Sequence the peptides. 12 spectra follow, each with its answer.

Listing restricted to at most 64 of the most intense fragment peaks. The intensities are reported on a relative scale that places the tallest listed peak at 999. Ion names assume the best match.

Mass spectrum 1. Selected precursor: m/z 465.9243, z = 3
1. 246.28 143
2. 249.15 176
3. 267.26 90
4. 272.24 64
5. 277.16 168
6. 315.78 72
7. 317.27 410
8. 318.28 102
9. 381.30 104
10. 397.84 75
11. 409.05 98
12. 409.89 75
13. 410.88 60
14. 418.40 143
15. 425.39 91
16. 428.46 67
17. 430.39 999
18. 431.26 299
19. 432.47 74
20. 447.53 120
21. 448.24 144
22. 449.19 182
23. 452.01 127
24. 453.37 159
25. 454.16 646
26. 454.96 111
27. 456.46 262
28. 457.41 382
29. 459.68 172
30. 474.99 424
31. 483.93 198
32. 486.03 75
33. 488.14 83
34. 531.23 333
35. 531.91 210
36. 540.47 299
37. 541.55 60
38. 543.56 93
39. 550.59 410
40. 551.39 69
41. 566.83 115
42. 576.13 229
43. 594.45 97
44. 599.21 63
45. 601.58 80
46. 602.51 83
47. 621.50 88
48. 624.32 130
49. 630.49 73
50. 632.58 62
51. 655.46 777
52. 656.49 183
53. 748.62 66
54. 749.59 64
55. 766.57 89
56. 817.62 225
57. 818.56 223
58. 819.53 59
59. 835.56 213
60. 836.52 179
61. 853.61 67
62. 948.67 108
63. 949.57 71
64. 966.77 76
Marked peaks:
246.28  y_2
317.27  y_3
430.39  y_4
272.24  y_5^2
630.49  y_6
315.78  y_6^2
766.57  b_7
483.93  b_9^2
540.47  b_10^2
576.13  b_11^2
418.40  b_8-H2O^2
474.99  b_9-H2O^2
531.23  b_10-H2O^2
566.83  b_11-H2O^2
602.51  b_12-H2O^2
431.26  y_4 iso1
Proposed peptide: EIVHSAESILAAR [confident]
Calculated mass: 1394.7518 Da | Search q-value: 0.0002

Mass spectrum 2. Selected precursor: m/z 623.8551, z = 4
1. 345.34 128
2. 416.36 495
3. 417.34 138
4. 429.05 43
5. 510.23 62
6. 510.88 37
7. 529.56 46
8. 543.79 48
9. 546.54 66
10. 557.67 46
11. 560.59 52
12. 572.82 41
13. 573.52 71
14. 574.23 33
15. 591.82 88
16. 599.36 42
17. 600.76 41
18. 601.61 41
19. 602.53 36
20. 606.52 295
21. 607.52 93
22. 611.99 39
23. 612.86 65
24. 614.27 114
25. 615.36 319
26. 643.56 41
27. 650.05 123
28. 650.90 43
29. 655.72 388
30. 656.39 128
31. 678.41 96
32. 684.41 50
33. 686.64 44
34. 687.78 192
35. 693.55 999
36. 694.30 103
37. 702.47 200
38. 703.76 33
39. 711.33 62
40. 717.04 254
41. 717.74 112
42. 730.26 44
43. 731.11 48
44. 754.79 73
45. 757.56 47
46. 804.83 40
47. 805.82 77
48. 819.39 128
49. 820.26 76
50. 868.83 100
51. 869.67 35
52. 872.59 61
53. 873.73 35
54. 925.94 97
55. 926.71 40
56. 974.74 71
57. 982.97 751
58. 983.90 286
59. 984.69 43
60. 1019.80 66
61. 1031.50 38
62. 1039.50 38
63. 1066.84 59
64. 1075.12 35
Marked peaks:
345.34  y_3
416.36  y_4
757.56  y_7
819.39  b_15^2
868.83  b_16^2
925.94  b_17^2
982.97  b_18^2
693.55  b_19^3
717.04  b_20^3
591.82  b_11-NH3^2 or b_11-H2O^2
655.72  b_18^3 or b_12-H2O^2
417.34  y_4 iso1
Proposed peptide: GLFIIDKEGIIQHATVNNLAIGR [confident]
Calculated mass: 2491.3911 Da | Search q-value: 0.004

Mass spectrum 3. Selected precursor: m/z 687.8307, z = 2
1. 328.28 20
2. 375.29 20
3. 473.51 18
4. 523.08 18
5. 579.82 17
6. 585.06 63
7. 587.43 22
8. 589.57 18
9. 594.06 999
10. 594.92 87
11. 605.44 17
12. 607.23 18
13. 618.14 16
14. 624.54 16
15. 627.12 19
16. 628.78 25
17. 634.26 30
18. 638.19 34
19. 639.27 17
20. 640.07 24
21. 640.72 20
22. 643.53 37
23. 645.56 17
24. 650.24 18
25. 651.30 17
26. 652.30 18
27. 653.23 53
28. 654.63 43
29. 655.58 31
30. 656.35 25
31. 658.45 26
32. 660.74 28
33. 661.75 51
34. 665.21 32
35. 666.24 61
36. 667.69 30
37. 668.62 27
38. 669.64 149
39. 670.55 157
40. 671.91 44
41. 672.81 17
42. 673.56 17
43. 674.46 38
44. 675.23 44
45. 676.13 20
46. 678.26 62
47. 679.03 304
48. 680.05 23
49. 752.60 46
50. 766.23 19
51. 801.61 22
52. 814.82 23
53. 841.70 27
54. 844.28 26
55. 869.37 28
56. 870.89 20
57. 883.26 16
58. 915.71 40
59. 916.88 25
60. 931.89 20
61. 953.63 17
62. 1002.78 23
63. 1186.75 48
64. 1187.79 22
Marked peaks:
752.60  y_6
915.71  y_7
1002.78  y_8
1186.75  y_10
594.06  y_10^2
679.03  p-H2O^2
916.88  y_7 iso1
1187.79  y_10 iso1
Proposed peptide: STPSSYTYIAER [confident]
Calculated mass: 1373.6463 Da | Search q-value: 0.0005

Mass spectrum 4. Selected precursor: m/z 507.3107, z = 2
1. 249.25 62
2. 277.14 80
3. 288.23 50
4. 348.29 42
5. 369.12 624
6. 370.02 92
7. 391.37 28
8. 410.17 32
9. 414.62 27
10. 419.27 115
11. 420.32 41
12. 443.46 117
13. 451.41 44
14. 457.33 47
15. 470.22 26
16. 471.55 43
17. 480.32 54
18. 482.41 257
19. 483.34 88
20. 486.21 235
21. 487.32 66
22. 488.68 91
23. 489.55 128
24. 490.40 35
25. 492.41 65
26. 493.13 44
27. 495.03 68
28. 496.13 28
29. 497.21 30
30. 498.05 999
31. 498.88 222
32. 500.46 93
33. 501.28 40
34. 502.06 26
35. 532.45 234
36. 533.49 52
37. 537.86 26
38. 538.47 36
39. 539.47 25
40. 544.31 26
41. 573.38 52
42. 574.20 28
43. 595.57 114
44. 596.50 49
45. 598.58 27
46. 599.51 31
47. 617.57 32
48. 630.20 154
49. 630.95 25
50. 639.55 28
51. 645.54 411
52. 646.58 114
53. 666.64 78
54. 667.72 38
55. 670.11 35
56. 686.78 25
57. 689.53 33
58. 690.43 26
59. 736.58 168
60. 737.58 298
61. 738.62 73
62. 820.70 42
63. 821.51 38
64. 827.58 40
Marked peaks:
369.12  y_3
482.41  y_4
595.57  y_5
666.64  y_6
737.58  y_7
277.14  b_2
348.29  b_3
419.27  b_4
532.45  b_5
645.54  b_6
249.25  a_2
498.05  p-H2O^2
370.02  y_3 iso1
420.32  b_4 iso1
483.34  y_4 iso1
533.49  b_5 iso1
596.50  y_5 iso1
646.58  b_6 iso1
667.72  y_6 iso1
738.62  y_7 iso1
Proposed peptide: YLAAILPPR [confident]
Calculated mass: 1012.6070 Da | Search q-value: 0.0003

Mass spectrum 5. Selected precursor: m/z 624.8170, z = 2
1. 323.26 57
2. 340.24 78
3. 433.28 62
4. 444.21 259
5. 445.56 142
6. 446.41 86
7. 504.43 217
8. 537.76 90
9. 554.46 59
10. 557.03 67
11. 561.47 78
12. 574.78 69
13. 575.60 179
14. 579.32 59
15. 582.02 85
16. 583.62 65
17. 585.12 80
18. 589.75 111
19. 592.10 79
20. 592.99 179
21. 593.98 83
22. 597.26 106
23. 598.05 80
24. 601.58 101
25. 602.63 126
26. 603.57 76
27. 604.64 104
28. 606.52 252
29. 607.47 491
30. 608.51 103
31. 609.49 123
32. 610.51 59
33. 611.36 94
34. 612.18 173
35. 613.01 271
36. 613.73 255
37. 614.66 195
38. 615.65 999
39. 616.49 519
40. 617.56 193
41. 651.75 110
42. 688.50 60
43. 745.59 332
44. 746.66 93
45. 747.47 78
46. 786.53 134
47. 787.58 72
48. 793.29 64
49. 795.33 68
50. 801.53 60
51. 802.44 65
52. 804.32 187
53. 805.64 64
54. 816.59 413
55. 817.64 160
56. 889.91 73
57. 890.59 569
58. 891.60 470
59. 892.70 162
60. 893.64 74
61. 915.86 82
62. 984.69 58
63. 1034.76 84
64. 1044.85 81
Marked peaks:
617.56  y_5
688.50  y_6
745.59  y_7
816.59  y_8
1044.85  y_10
433.28  b_4
561.47  b_6
504.43  y_4 or b_5
615.65  p-H2O^2
746.66  y_7 iso1
817.64  y_8 iso1
Proposed peptide: GM[Oxidation]EVAGAIDTIR [confident]
Calculated mass: 1247.6180 Da | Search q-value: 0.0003

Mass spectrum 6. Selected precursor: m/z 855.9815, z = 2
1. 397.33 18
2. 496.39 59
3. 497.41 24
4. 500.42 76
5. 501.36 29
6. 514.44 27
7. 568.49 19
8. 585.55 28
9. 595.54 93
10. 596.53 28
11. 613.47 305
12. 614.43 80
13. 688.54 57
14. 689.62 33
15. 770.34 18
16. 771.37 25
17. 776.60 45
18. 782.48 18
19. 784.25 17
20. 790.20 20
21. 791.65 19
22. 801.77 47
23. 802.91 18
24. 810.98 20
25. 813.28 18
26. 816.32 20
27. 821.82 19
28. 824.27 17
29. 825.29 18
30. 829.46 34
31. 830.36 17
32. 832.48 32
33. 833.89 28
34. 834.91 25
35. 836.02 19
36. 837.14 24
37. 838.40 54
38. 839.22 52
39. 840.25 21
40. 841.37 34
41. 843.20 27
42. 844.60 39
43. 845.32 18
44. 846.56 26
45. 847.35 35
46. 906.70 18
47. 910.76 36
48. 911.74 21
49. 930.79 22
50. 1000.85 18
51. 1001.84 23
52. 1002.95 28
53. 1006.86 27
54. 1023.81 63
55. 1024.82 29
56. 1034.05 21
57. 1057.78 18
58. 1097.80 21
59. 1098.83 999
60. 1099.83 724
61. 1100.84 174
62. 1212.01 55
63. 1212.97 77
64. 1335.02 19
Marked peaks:
688.54  y_6
801.77  y_7
930.79  y_8
1001.84  y_9
1098.83  y_10
1212.01  y_11
771.37  y_14^2
500.42  b_5
613.47  b_6
910.76  b_9
1023.81  b_10
595.54  b_6-H2O
585.55  a_6
847.35  p-H2O^2
501.36  b_5 iso1
596.53  b_6-H2O iso1
614.43  b_6 iso1
689.62  y_6 iso1
802.91  y_7 iso1
911.74  b_9 iso1
1024.82  b_10 iso1
1099.83  y_10 iso1
Proposed peptide: AVSELIPAEIPTIETK [confident]
Calculated mass: 1709.9451 Da | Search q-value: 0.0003

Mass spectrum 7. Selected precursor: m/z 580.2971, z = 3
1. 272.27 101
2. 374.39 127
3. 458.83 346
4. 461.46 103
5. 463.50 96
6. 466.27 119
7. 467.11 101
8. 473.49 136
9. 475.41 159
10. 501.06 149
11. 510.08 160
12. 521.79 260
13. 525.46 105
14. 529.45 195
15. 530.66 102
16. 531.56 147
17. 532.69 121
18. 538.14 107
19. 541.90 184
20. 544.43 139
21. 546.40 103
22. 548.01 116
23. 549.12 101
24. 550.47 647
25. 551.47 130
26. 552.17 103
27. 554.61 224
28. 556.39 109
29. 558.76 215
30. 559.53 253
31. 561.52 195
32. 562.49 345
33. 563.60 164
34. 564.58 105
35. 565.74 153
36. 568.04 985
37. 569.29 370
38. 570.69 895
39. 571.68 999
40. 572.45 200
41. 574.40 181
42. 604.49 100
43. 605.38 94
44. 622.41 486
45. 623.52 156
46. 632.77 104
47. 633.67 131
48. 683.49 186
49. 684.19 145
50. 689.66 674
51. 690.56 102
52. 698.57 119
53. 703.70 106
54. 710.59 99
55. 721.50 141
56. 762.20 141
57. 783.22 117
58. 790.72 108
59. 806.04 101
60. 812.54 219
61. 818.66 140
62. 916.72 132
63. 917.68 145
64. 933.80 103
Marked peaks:
374.39  y_3
475.41  y_4
622.41  y_5
721.50  y_6
461.46  y_8^2
554.61  y_10^2
698.57  y_13^2
806.04  y_15^2
466.27  b_9^2
559.53  b_11^2
632.77  b_12^2
683.49  b_13^2
783.22  b_15^2
550.47  b_11-H2O^2
574.40  p-H2O^3
623.52  y_5 iso1
Proposed peptide: KSQSNSADISVFTAQR [confident]
Calculated mass: 1737.8646 Da | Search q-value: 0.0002 | Organism: Selaginella moellendorffii

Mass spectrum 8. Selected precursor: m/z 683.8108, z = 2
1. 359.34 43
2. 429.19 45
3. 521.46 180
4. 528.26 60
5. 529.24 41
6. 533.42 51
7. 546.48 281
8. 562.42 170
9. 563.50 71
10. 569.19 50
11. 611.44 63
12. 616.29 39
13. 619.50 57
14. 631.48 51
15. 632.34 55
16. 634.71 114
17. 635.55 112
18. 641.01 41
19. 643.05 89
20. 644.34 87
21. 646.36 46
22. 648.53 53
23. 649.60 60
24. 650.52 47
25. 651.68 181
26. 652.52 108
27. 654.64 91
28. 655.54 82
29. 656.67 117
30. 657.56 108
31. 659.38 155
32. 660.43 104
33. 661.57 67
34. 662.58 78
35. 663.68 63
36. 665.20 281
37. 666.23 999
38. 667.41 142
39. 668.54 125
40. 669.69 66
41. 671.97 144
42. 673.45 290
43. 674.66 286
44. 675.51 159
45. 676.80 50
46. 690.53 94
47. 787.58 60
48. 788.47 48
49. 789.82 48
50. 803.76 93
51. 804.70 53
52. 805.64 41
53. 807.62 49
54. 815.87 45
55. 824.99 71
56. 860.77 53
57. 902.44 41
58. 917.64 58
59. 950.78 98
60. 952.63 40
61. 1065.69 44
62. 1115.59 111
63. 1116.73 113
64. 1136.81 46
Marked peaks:
562.42  y_5
690.53  y_6
803.76  y_7
950.78  y_8
1065.69  y_9
1136.81  y_10
619.50  y_11^2
673.45  y_6-NH3
546.48  b_5-H2O
659.38  b_6-H2O
787.58  b_7-H2O
902.44  b_8-H2O
1115.59  b_10-H2O
1116.73  b_10-NH3
563.50  y_5 iso1
804.70  y_7 iso1
Proposed peptide: ETADM[Oxidation]IQDNVSK [confident]
Calculated mass: 1365.6082 Da | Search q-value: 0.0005 | Organism: Selaginella moellendorffii

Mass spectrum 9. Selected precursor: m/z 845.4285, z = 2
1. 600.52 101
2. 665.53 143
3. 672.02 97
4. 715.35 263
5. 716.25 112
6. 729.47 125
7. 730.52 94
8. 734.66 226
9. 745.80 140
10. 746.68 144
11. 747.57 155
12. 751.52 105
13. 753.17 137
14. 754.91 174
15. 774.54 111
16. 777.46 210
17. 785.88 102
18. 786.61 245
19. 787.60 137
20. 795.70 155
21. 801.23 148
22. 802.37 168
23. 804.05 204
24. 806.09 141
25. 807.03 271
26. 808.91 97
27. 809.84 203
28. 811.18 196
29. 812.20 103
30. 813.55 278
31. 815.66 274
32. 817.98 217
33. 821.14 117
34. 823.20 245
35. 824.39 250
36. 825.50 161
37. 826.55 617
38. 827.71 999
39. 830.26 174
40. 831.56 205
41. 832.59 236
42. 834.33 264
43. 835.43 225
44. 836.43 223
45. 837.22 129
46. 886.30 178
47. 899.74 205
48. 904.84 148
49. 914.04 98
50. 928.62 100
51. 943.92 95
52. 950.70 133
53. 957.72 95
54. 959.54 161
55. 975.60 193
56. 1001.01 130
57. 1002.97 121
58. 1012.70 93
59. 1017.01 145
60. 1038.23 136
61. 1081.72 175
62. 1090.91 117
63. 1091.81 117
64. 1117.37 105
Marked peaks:
600.52  y_6
715.35  y_7
786.61  y_8
899.74  y_9
975.60  b_10
716.25  y_7 iso1
787.60  y_8 iso1
Proposed peptide: TDLGDTSTLADPAVVSK [probable]
Calculated mass: 1688.8469 Da | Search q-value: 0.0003

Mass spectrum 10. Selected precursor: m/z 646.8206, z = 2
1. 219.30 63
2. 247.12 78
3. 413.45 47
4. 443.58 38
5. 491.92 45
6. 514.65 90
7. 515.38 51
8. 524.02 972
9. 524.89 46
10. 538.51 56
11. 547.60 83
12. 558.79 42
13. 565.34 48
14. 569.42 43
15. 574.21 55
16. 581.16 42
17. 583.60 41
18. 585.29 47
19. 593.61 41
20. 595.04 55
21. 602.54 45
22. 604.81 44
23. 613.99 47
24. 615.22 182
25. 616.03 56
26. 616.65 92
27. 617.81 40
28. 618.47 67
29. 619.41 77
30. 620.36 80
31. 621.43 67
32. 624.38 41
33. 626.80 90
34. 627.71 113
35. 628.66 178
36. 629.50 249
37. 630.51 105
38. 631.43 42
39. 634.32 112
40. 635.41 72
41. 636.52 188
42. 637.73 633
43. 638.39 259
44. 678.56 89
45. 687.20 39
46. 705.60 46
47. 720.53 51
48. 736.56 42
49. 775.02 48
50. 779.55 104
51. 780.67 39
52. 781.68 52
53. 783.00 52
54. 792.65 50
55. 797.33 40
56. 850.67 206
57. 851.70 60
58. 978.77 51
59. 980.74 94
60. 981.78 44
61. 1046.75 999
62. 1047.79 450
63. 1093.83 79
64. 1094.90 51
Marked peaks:
678.56  y_6
779.55  y_7
850.67  y_8
1046.75  y_10
524.02  y_10^2
443.58  b_4
514.65  b_5
219.30  a_2
637.73  p-H2O^2
780.67  y_7 iso1
851.70  y_8 iso1
1047.79  y_10 iso1
Proposed peptide: M[Oxidation]VPVATGDM[Oxidation]ALR [probable]
Calculated mass: 1291.6264 Da | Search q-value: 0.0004

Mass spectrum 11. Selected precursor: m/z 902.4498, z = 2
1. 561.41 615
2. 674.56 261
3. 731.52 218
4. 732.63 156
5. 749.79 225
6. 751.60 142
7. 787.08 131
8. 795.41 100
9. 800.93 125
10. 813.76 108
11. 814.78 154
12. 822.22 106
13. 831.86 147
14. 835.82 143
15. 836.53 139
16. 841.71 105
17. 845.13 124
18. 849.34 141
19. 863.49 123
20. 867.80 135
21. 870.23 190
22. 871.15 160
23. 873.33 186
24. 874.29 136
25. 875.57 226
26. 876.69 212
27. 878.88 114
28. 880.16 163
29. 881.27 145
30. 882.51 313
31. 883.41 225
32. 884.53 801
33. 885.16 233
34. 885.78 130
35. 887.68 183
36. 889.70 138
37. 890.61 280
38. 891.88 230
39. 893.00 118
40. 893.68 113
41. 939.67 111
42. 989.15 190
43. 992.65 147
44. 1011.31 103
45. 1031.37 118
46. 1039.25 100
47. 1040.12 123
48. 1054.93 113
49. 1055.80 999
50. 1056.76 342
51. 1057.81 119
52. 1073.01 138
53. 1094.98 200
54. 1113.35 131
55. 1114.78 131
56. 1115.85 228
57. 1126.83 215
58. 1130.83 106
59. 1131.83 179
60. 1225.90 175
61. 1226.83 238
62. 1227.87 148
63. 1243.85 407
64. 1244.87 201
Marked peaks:
561.41  y_5
674.56  y_6
1055.80  y_10
1126.83  y_11
1227.87  y_12
1130.83  b_11
1243.85  b_12
731.52  b_7-H2O
1226.83  b_12-NH3
893.68  p-H2O^2
1056.76  y_10 iso1
1244.87  b_12 iso1
Proposed peptide: INSFDTAPNGLLPSDSR [probable]
Calculated mass: 1802.8799 Da | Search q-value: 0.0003

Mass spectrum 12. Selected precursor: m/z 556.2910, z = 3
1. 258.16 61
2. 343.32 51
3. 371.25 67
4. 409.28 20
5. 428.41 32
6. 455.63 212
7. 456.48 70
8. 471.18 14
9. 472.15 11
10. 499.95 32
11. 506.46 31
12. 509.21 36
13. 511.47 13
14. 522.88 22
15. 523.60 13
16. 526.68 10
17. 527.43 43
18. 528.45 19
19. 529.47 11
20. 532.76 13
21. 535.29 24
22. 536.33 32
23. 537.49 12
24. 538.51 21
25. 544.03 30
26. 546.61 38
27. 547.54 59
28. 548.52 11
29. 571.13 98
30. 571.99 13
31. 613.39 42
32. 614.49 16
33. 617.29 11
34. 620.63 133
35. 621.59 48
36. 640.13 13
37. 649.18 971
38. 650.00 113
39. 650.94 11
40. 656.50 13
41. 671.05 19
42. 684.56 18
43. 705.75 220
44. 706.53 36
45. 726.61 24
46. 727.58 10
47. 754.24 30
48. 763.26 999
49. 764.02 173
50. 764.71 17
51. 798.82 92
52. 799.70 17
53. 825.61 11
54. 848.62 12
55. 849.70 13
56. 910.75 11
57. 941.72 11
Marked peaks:
409.28  y_3
613.39  y_5
506.46  y_9^2
571.13  y_10^2
620.63  y_11^2
649.18  y_12^2
705.75  y_13^2
763.26  y_14^2
798.82  y_15^2
258.16  b_3
371.25  b_4
428.41  b_5
527.43  b_6
547.54  b_12-H2O^2
343.32  a_4
528.45  b_6 iso1
614.49  y_5 iso1
Proposed peptide: AADLGVESVVIGM[Oxidation]PHR [probable]
Calculated mass: 1665.8508 Da | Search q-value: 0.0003

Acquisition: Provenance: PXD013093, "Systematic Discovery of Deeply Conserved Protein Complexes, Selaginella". The sample derives from Selaginella moellendorffii. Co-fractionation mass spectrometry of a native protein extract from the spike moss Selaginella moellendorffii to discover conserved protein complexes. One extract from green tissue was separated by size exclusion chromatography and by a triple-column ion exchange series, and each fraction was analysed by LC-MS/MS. Peptides were generated by digestion with trypsin. MS/MS acquired on Orbitrap Fusion Lumos. Fragment m/z values are accurate only to about 0.5.